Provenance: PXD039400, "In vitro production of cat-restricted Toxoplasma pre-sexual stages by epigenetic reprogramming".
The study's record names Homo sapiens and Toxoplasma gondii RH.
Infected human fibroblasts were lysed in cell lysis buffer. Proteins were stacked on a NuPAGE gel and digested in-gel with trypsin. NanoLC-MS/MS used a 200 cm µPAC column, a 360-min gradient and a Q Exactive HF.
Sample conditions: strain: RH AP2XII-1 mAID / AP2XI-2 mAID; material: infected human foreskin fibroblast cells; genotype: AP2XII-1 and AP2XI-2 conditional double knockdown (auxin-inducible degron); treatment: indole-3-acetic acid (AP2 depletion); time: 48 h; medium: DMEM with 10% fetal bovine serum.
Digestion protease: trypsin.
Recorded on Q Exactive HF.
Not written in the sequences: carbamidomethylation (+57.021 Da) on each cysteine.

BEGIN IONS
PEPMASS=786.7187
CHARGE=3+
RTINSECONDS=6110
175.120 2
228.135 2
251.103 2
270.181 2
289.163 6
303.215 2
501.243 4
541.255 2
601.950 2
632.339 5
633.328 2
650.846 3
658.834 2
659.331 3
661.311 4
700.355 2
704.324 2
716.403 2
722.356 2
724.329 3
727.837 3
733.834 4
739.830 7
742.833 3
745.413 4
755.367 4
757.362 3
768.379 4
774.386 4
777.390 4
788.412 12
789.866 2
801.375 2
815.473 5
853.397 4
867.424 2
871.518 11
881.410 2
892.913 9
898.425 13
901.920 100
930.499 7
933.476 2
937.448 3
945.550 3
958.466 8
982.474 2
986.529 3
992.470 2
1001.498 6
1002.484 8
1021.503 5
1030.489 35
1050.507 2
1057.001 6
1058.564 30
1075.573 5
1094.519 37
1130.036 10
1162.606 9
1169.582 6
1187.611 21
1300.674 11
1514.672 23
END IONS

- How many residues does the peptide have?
  Residue count: 22.

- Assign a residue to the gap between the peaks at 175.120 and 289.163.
  The gap equals 114.043 and corresponds to asparagine (N), which has a residue mass of 114.043.

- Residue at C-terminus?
  Arginine, written R.

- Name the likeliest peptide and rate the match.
  1) VAGAGSLPQVASFEEEREPDNR (near certain, 99%)

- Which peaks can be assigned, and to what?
  175.120,y1
228.135,b3
289.163,y2
501.243,y4
739.830,y12++
768.379,y6-H2O
853.397,y14++
892.913,y15-H2O++
901.920,y15++
958.466,y16++
1030.489,y18++
1057.001,y19-H2O++
1094.519,y20++
1130.036,y21++
Likely co-fragmented peptide: GLVLEGADVNALDKR (2+, m/z 785.44): b3 270.181, y2 303.215, y6 716.403, y7 815.473, y8 930.499, y10 1058.564, y11 1187.611